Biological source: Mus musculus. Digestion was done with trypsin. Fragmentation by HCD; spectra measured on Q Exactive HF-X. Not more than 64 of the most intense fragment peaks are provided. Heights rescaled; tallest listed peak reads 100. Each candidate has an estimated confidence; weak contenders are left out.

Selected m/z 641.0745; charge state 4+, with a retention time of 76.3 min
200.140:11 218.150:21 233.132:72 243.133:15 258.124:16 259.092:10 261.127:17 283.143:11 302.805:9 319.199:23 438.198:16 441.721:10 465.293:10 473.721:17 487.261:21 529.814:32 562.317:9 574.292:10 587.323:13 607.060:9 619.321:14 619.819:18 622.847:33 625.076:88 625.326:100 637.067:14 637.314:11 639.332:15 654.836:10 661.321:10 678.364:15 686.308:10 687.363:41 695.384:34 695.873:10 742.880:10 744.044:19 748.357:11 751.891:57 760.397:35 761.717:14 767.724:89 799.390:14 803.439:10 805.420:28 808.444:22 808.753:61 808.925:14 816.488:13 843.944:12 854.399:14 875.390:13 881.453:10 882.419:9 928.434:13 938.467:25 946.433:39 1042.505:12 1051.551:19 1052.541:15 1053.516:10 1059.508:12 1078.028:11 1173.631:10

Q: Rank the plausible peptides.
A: M[+15.9949]LAEREEALEEADELERLVTAK
Match confidence: secure, 99%

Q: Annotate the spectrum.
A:
625.326: p-CH4SO^4 iso1
767.724: y20^3
625.076: p-CH4SO^4
233.132: a2
751.891: y13^2
687.363: y12^2
946.433: b8
622.847: y11^2
529.814: y9^2
805.420: y21^3
319.199: y3
808.444: y14^2
218.150: y2
744.044: y19^3
473.721: b8^2
261.127: b2
438.198: b7^2
678.364: y12-H2O^2
243.133: internal LE
875.390: b7
928.434: b8-H2O
816.488: y7
587.323: y10^2
843.944: y15^2
1042.505: b9-NH3
1059.508: b9
748.357: b19^3
200.140: y2-H2O
1173.631: y10
259.092: internal EE
686.308: b12-NH3^2
465.293: y8^2
742.880: y13-H2O^2

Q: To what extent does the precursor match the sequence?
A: The calculated m/z is 641.0745, so the error is -0.1 ppm.

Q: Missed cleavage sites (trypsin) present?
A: 2: after R5 and R17.

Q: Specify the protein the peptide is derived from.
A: Nucleolar protein 12 (Nol12, Q8BG17), residues 72 to 93.

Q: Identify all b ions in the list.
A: b2, b7, b8, b9 and b19.